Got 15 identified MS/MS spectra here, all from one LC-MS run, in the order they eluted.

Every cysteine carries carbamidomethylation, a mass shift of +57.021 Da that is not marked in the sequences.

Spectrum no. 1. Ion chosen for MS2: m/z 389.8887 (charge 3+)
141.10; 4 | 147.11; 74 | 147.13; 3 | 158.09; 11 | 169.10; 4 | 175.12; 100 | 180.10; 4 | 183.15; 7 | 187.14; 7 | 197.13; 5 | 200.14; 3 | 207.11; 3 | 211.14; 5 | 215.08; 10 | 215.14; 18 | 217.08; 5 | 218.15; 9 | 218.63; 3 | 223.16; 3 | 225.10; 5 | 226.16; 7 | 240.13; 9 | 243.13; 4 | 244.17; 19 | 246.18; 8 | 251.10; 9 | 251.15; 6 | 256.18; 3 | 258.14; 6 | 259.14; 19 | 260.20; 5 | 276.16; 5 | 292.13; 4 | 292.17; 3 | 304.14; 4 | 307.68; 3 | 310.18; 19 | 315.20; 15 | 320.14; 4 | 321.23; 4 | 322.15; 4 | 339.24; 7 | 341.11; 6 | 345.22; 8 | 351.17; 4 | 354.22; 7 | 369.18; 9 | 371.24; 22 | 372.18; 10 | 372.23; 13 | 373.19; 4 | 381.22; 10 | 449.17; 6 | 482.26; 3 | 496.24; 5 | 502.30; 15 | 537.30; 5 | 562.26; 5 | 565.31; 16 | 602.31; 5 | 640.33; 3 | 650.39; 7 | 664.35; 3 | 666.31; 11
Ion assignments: 147.11 y1; 226.16 b2; 244.17 y2; 304.14 PSH-H2O internal; 321.23 b3-H2O; 322.15 PSH internal; 339.24 b3; 381.22 y3; 502.30 b4; 565.31 y5
Possible sequences:
1. KPIYTPSHPK | 0.99
Neutral mass: 1166.644 Da

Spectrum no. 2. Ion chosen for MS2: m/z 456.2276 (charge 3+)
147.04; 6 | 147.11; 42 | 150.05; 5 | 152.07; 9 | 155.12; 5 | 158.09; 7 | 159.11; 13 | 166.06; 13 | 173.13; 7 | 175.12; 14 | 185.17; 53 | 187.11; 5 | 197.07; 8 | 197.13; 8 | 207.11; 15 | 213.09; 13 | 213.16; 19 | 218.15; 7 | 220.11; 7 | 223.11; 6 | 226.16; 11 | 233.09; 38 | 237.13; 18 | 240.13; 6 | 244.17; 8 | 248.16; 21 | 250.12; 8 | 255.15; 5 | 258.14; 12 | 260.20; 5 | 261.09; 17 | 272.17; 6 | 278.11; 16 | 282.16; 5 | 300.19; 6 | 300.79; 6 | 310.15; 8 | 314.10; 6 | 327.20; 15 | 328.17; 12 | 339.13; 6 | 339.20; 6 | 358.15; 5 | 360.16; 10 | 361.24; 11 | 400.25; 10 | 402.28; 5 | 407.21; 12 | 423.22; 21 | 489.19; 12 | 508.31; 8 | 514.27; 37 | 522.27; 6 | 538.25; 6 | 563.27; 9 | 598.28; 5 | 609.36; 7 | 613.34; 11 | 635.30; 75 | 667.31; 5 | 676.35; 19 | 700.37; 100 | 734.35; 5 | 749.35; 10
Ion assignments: 147.11 y1; 226.16 b2; 248.16 y2; 327.20 a3; 361.24 y3; 508.31 y4; 598.28 b5; 609.36 y5
Possible sequences:
1. KPEQDCTFITK | 0.90
Neutral mass: 1365.661 Da

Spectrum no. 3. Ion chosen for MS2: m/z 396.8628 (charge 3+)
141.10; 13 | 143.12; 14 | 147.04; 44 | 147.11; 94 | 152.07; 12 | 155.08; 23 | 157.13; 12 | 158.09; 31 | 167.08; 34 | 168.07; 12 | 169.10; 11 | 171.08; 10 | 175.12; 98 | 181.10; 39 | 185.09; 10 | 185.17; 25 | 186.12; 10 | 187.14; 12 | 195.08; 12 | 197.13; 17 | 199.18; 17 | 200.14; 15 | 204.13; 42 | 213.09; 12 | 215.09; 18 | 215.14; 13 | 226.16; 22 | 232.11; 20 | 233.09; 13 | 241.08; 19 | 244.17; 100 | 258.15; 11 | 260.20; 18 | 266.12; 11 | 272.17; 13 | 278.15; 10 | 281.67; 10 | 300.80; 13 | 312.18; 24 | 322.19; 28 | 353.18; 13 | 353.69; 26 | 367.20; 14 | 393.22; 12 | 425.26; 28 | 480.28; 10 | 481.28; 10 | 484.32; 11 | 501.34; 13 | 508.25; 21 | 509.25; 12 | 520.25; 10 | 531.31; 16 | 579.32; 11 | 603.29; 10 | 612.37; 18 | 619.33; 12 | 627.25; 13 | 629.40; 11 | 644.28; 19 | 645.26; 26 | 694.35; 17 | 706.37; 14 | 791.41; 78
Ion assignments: 158.09 y1-NH3; 175.12 y1; 213.09 a2; 241.08 b2; 281.67 y4++; 312.18 y2; 353.69 y6++; 425.26 y3; 706.37 y6
Possible sequences:
1. [Gln->pyro-Glu]-QEEISGHLHR | 0.99
Neutral mass: 1187.567 Da

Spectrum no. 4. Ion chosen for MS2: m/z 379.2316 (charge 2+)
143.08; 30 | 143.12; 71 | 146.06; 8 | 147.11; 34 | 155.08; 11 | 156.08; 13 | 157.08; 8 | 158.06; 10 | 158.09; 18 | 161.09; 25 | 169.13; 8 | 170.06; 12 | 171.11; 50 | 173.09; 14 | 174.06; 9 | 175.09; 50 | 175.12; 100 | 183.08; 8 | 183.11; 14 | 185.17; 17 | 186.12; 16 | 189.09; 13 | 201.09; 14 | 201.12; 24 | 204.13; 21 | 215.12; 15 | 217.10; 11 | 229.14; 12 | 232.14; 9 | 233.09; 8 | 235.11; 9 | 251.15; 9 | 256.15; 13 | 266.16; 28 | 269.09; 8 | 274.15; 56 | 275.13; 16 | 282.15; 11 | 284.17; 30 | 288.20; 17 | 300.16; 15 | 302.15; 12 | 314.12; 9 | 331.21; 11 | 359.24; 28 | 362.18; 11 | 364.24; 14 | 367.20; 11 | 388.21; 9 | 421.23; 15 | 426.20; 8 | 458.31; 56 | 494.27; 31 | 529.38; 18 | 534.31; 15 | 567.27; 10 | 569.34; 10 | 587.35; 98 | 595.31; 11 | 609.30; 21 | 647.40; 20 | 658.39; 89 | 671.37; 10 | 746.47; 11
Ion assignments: 143.12 a2; 158.09 y1-NH3; 171.11 b2; 173.09 AE-CO internal; 175.12 y1; 183.08 AE-H2O internal; 201.09 AE internal; 282.15 b3-H2O; 288.20 y2; 300.16 b3; 359.24 y3; 458.31 y4; 569.34 y5-H2O; 587.35 y5; 658.39 y6
Possible sequences:
1. VAEVAIR | 0.85
2. VAEVALR | 0.10
The I/L forms fit the peaks equally well.
Neutral mass: 756.449 Da

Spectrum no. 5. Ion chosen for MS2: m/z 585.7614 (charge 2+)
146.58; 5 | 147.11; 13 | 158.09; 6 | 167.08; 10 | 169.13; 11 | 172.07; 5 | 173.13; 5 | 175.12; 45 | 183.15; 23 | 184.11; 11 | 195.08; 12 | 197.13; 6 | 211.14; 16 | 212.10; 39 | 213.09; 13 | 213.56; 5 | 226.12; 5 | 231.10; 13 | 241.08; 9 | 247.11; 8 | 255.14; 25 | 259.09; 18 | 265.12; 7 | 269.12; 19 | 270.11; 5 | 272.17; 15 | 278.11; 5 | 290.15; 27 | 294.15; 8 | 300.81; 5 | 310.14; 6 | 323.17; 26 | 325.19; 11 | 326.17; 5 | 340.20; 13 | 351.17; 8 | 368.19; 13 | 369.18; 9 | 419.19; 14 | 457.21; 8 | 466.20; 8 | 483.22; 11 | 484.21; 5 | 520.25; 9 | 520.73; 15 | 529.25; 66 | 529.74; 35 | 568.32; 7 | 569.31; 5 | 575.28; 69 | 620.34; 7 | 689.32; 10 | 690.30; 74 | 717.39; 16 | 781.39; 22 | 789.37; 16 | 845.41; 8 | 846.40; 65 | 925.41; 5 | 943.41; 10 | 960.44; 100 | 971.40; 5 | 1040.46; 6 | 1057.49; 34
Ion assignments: 147.11 y1; 231.10 a2; 241.08 b2-H2O; 259.09 b2; 294.15 y2; 457.21 y3; 620.34 y5-CH4SO; 717.39 y6-CH4SO; 781.39 y6
Possible sequences:
1. EEMPVQYM[Oxidation]K | 0.90
Neutral mass: 1169.508 Da

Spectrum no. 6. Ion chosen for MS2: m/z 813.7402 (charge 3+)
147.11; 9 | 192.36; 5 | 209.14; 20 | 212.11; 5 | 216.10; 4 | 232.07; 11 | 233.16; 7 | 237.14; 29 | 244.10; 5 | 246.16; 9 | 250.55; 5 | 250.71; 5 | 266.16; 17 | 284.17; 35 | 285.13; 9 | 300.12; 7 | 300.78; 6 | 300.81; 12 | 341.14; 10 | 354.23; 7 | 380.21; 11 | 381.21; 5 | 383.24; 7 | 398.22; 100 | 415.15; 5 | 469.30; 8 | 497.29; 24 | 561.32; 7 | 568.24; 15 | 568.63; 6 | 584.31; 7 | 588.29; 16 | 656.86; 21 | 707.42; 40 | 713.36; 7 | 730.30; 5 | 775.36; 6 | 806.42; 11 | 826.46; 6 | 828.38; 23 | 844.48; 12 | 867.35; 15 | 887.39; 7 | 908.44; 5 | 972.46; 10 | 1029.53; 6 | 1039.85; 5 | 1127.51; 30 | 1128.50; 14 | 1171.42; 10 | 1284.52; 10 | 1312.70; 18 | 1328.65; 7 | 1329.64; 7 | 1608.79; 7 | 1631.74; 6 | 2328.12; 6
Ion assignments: 147.11 y1; 209.14 HV-CO internal; 233.16 a2; 237.14 HV internal; 266.16 y2-H2O; 284.17 y2; 285.13 FH internal; 300.12 DPS internal; 341.14 PNE internal; 380.21 b3-H2O; 383.24 y3; 398.22 b3; 415.15 DPSD internal; 497.29 b4; 561.32 PNLVH internal; 584.31 b5; 656.86 y11++; 707.42 y6; 713.36 b6; 806.42 y14++; 828.38 b7; 844.48 y7; 972.46 b17++; 1127.51 b10; 1312.70 y11
Possible sequences:
1. LFHVSEDPSDPNEKHPNLVHK | 0.99
Neutral mass: 2438.199 Da

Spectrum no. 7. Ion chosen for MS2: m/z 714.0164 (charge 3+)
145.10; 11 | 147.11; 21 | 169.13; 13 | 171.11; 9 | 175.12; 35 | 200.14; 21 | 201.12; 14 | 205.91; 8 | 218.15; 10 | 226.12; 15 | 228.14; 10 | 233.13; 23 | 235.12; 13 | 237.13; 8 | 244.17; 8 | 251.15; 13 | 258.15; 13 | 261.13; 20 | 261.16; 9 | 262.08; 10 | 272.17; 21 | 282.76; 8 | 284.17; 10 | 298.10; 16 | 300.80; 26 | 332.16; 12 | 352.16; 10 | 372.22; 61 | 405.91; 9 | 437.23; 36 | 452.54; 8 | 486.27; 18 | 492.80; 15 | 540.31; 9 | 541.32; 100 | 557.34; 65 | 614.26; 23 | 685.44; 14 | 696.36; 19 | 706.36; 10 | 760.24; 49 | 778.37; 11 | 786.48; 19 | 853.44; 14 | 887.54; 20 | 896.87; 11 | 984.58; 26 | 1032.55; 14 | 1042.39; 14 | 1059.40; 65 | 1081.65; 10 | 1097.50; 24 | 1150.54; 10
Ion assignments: 175.12 y1; 251.15 LH internal; 272.17 a2; 298.10 HC internal; 437.23 b3; 492.80 y9++; 540.31 y5-NH3; 541.32 y10++; 557.34 y5; 685.44 y6; 786.48 y7; 887.54 y8; 984.58 y9; 1059.40 b8; 1081.65 y10
Possible sequences:
1. WLHCMTDDPPTTKPLTAR | 0.90
Neutral mass: 2139.027 Da

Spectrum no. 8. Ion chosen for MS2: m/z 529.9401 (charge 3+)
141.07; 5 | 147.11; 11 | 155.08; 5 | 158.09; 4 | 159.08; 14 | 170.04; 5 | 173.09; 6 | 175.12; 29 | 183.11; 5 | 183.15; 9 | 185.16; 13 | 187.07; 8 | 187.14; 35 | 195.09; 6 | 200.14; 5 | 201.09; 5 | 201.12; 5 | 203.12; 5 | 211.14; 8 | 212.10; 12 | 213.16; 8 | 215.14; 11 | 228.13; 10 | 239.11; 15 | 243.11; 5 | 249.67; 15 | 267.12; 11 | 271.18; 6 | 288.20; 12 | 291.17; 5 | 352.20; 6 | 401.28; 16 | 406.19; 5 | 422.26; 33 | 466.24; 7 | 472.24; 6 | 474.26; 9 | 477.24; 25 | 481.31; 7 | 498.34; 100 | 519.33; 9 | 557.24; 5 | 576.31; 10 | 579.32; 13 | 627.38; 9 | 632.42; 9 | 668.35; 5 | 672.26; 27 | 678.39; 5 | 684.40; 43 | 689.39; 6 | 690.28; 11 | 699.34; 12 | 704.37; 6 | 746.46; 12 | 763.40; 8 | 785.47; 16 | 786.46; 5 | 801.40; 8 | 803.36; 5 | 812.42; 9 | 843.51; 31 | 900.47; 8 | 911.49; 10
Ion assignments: 141.07 TG-H2O internal; 158.09 y1-NH3; 159.08 TG internal; 173.09 a2; 175.12 y1; 183.15 PL-CO internal; 187.07 GE internal; 187.14 IT-CO internal; 201.09 b2; 211.14 PL internal; 215.14 IT internal; 249.67 y4++; 271.18 y2-NH3; 288.20 y2; 401.28 y3; 472.24 KDDI internal; 481.31 y4-NH3; 498.34 y4; 557.24 b5-H2O; 627.38 y5; 672.26 b6-H2O; 684.40 y6; 690.28 b6; 803.36 b7
Possible sequences:
1. EAMKDDITGEPLIR | 0.99
Neutral mass: 1586.798 Da

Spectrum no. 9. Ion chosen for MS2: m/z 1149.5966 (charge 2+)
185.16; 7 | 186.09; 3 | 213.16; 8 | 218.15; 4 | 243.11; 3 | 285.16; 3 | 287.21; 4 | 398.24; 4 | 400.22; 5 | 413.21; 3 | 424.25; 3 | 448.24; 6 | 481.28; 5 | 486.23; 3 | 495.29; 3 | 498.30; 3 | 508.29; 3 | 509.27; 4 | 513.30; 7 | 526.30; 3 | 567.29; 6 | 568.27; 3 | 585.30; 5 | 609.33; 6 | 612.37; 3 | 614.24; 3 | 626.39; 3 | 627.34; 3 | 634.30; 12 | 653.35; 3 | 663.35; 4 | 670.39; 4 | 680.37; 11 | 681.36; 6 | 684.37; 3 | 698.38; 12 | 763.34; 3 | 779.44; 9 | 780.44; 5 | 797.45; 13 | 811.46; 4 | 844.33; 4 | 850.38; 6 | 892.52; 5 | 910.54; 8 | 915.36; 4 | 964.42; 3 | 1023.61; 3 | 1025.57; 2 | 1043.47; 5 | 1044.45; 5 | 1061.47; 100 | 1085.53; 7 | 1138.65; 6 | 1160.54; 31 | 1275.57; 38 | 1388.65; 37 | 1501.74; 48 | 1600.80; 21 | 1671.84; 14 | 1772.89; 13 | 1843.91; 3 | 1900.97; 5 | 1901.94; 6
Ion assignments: 185.16 a2; 186.09 GQ internal; 213.16 b2; 218.15 y2; 243.11 GQG internal; 285.16 VGQ internal; 398.24 b4; 448.24 y4; 498.30 a6; 508.29 b6-H2O; 509.27 b6-NH3; 526.30 b6; 609.33 b7-H2O; 614.24 PNSEGE internal; 627.34 b7; 634.30 y6; 670.39 a8; 680.37 b8-H2O; 698.38 b8; 763.34 y7; 779.44 b9-H2O; 797.45 b9; 850.38 y8; 892.52 b10-H2O; 910.54 b10; 964.42 y9; 1023.61 b11; 1043.47 y10-H2O; 1044.45 y10-NH3; 1061.47 y10; 1138.65 b12; 1160.54 y11; 1275.57 y12; 1388.65 y13; 1501.74 y14; 1600.80 y15; 1671.84 y16; 1772.89 y17
Possible sequences:
1. LVGQGATAVLLDVPNSEGETEAK | 0.99
Neutral mass: 2297.179 Da

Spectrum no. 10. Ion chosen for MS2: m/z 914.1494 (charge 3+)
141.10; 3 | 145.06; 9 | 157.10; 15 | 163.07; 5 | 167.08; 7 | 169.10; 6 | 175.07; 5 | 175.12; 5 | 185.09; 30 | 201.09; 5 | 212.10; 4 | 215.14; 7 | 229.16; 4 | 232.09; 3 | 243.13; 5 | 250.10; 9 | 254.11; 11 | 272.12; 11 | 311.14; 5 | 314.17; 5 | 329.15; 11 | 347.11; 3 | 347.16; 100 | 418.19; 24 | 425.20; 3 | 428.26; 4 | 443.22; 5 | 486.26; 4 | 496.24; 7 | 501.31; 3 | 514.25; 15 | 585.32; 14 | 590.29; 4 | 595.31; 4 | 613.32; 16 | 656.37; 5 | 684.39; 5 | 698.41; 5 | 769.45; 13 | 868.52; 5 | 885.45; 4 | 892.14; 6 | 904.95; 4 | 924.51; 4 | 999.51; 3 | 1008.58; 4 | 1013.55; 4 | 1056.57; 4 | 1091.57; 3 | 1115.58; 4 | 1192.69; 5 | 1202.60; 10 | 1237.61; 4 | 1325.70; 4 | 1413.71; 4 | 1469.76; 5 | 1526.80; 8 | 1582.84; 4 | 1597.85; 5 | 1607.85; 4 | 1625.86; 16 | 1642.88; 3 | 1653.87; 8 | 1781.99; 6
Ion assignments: 141.10 AP-CO internal; 145.06 y2-H2O; 157.10 SP-CO internal; 163.07 y2; 167.08 SP-H2O internal; 169.10 AP internal; 175.07 SS internal; 185.09 SP internal; 201.09 AE internal; 212.10 PN internal; 215.14 a2; 232.09 y3-H2O; 243.13 b2; 250.10 y3; 254.11 AEA-H2O internal; 272.12 AEA internal; 314.17 b3; 329.15 y4-H2O; 347.16 y4; 418.19 y5; 425.20 b4-H2O; 443.22 b4; 486.26 a5; 496.24 b5-H2O; 514.25 b5; 585.32 a6; 595.31 b6-H2O; 613.32 b6; 999.51 b18++; 1115.58 b10; 1202.60 b11; 1413.71 b13; 1526.80 b14; 1597.85 a15; 1607.85 b15-H2O; 1625.86 b15
Possible sequences:
1. ELAEAVKPNYSPNIVKEDLVLAPSSG | 0.99
Neutral mass: 2739.426 Da

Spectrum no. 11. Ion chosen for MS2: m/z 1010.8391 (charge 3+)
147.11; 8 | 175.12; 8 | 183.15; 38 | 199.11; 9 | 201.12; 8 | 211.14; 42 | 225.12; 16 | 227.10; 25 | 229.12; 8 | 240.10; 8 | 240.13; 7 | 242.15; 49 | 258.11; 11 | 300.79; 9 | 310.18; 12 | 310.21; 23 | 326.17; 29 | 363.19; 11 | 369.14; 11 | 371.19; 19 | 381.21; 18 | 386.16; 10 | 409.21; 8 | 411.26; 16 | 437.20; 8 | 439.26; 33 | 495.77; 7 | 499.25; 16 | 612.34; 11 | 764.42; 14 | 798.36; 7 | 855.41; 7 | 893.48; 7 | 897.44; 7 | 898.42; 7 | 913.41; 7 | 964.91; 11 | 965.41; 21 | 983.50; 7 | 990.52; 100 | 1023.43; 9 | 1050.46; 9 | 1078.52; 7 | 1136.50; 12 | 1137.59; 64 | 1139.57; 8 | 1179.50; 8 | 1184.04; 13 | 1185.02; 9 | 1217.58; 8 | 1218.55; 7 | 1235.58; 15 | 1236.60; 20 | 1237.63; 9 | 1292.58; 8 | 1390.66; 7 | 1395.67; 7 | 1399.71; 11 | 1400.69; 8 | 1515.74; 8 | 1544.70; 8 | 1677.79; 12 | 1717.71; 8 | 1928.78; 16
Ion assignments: 147.11 y1; 225.12 b2-NH3; 242.15 b2; 310.18 y2; 371.19 b3; 381.21 y3; 386.16 QEQ internal; 495.77 y9++; 499.25 b4; 612.34 b5; 764.42 y7; 893.48 y8; 898.42 b8; 990.52 y9; 1137.59 y10; 1399.71 y12; 1677.79 y14
Possible sequences:
1. LQEQLGNDVVEKYDYVFPENGLVAYK | 0.99
Neutral mass: 3029.495 Da

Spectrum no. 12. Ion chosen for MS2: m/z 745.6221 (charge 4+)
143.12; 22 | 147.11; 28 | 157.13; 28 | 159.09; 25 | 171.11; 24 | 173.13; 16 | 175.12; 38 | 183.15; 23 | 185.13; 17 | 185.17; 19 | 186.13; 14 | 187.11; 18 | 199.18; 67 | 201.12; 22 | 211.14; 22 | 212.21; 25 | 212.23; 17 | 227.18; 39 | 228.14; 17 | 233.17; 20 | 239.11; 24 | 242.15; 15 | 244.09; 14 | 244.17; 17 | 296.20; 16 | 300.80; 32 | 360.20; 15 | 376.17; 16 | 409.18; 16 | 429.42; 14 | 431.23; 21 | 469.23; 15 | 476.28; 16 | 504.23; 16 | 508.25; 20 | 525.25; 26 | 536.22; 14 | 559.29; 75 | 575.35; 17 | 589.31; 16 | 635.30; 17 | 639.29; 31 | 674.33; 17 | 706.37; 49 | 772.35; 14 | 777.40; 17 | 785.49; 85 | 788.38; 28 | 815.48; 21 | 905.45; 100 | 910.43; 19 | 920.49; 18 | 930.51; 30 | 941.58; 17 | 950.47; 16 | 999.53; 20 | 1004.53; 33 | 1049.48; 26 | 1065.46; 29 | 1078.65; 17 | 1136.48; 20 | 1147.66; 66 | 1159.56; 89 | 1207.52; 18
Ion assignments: 175.12 y1; 239.11 b2; 376.17 b3; 476.28 y4; 504.23 b4; 525.25 b9++; 575.35 y5; 674.33 b6; 785.49 y7; 788.38 b7; 941.58 y9; 1049.48 b9; 1078.65 y10
Possible sequences:
1. THHQAVNFNIFEGM[Oxidation]VCHGVPLVTISR | 0.90
Neutral mass: 2978.459 Da

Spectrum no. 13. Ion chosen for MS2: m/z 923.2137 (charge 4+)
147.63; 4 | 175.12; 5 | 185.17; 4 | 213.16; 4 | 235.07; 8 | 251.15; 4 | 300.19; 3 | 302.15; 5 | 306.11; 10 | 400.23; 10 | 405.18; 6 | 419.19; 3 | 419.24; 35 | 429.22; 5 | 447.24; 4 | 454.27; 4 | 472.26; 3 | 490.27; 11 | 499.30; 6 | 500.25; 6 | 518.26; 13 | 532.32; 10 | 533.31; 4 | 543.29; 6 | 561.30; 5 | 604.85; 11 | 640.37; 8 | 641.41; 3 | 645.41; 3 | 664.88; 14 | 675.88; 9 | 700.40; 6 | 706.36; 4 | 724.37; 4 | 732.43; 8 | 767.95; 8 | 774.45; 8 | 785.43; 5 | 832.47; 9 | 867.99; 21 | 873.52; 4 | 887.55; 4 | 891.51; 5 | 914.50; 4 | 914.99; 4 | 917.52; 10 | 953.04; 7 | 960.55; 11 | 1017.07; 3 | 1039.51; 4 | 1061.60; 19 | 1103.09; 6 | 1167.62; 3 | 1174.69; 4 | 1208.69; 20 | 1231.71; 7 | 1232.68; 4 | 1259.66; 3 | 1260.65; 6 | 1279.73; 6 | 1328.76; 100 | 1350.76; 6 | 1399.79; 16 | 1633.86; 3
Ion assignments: 175.12 y1; 302.15 b3-H2O; 400.23 y3; 543.29 b6-H2O; 561.30 b6; 604.85 y10++; 640.37 y11++; 641.41 y5; 675.88 y12++; 706.36 b7-H2O; 724.37 b7; 732.43 y13++; 767.95 y14++; 832.47 y15++; 867.99 y16++; 887.55 y7; 917.52 y17++; 953.04 y18++; 1017.07 y19++; 1039.51 b10; 1103.09 y21++; 1167.62 y22++; 1208.69 y10; 1260.65 y24++; 1279.73 y11; 1350.76 y12
Possible sequences:
1. ATFAGLYSLDMGEEGDQAVAEALAAPSHFVLKPQR | 0.99
Neutral mass: 3688.826 Da

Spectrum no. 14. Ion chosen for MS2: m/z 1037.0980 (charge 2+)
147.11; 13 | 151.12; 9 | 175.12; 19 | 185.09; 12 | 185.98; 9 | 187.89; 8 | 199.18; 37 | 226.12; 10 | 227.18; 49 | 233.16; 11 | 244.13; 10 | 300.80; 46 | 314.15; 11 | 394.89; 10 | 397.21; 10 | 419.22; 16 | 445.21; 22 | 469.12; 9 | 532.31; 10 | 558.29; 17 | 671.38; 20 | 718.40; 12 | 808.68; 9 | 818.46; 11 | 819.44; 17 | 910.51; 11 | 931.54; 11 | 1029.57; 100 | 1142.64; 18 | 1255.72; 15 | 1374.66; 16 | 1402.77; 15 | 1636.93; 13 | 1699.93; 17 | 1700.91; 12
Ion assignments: 147.11 y1; 185.09 PS internal; 199.18 a2; 227.18 b2; 244.13 y2-NH3; 419.22 y4; 445.21 PSIM[Oxidation] internal; 532.31 y5; 558.29 PSIM[Oxidation]L internal; 671.38 PSIM[Oxidation]LL internal; 718.40 y6; 818.46 b7; 819.44 y7; 931.54 b8; 1029.57 y9; 1142.64 y10; 1255.72 y11; 1402.77 y12; 1636.93 b14-H2O; 1699.93 y15
Possible sequences:
1. IIFPSIM[Oxidation]LLPLTWLSANK | 0.99
Neutral mass: 2072.181 Da

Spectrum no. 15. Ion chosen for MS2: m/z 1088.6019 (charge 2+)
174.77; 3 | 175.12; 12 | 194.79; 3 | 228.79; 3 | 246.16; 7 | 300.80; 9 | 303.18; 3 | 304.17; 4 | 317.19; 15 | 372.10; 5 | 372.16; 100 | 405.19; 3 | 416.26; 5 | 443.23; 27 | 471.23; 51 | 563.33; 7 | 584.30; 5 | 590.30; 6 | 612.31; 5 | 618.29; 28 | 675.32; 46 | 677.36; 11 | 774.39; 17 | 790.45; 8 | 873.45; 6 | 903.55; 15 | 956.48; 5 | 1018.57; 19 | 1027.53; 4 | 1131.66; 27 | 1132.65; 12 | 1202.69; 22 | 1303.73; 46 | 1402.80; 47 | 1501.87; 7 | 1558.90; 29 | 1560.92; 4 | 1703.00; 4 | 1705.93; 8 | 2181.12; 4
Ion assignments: 175.12 y1; 246.16 y2; 304.17 VFG internal; 317.19 y3; 372.16 b3; 416.26 y4; 443.23 a4; 471.23 b4; 563.33 y5; 590.30 a5; 618.29 b5; 675.32 b6; 677.36 y6; 774.39 b7; 790.45 y7; 873.45 b8; 903.55 y8; 956.48 b9-H2O; 1018.57 y9; 1027.53 b10-H2O; 1131.66 y10; 1202.69 y11; 1303.73 y12; 1402.80 y13; 1501.87 y14; 1558.90 y15
Possible sequences:
1. [Gln->pyro-Glu]-QLM[Oxidation]VFGVVTAIDLLNFVAAR | 0.90
Neutral mass: 2175.189 Da

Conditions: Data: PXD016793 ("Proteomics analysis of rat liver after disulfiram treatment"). Material from Rattus norvegicus was analysed. The sample: strain: Sprague-Dawley; material: liver; treatment: none (standard diet alone); dose: 0 mg/kg body weight; medium: standard diet; time: 12 weeks. The digestion used trypsin. Acquisition details: instrument Q Exactive, fragmentation HCD.